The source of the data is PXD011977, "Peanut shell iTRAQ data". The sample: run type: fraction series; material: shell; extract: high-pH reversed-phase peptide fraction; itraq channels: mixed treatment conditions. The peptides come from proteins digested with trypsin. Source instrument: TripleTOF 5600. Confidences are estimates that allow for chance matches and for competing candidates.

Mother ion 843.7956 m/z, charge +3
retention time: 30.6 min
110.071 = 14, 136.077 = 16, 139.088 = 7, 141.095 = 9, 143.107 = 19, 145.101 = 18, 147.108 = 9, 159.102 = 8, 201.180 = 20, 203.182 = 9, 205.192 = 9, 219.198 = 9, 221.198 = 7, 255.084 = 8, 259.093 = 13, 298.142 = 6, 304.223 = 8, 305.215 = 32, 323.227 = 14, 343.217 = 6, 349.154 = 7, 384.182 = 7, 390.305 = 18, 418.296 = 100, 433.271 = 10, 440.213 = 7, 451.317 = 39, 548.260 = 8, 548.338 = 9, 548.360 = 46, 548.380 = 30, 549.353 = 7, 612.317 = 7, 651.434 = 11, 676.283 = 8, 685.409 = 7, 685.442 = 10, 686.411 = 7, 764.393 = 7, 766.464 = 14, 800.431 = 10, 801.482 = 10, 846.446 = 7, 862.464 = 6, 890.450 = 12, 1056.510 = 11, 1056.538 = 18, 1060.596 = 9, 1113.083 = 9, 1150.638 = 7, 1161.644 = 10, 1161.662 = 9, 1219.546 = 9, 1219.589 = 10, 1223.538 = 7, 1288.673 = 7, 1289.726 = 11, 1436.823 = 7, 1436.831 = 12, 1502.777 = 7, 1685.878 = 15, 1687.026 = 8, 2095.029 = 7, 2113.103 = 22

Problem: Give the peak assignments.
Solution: imm H = 110.071, imm Y = 136.077, tag ion = 305.215, y3²⁺ = 343.217, internal ANY = 349.154, a1 = 390.305, b1 = 418.296, y1 = 451.317, y2 = 548.380, y3 = 685.442, b5 = 801.482, y16²⁺ = 1056.538, y6 = 1060.596, y7 = 1161.662, y9 = 1289.726, y16-NH3 = 2095.029

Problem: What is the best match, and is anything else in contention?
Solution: [iTRAQ8plex]-IPTANYEFGATFIDHPK[iTRAQ8plex] (0.99)